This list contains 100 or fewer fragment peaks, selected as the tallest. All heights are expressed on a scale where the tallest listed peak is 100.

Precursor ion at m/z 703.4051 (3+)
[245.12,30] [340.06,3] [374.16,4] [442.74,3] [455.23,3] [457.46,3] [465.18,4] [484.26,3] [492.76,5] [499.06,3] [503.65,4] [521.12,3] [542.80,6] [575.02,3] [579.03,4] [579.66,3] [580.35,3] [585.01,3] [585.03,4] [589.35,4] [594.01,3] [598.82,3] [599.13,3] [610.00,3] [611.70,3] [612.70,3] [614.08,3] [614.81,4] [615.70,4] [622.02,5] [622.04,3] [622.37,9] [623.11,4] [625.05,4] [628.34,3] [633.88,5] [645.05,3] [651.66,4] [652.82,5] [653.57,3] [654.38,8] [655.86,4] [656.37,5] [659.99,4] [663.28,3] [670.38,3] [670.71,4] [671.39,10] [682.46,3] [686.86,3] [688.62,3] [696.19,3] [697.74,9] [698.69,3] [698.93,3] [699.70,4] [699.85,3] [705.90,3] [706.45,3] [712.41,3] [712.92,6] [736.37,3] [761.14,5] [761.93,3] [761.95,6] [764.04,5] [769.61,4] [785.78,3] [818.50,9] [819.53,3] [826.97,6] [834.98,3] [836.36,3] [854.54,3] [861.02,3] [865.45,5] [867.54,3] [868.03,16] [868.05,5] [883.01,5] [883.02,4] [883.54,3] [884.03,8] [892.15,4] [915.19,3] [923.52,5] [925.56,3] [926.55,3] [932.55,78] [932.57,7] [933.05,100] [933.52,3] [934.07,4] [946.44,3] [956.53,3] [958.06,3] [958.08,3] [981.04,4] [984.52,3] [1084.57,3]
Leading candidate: VPETGRKDTVVKVLIVEPE
Confidence: good, 90%
Close rivals: none
Mods: none
Matched intensity: 47%
Bonds covered: 8 of 18
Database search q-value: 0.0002
Precursor neutral mass: 2107.193 Da
Fragment ions:
* 245.12 = y2+
* 374.16 = y3+
* 492.76 = b9++
* 655.86 = b12++
* 697.74 = parent-NH3+++
* 761.95 = b14++
* 818.50 = b15++
* 865.45 = b8-H2O+
* 868.03 = b16++
* 883.01 = y16-H2O++
* 926.55 = y8+
* 932.55 = b17++
* 933.05 = b17++ 13C
* 956.53 = y17++
* 984.52 = b9+

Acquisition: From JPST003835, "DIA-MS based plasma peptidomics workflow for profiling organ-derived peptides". Biological source: Mus musculus. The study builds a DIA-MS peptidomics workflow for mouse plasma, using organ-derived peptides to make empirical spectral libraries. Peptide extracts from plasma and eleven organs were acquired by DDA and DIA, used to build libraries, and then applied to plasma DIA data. Sample conditions: material: liver; extract: endogenous peptide extract. Digestion enzyme: none used. Acquired on timsTOF HT.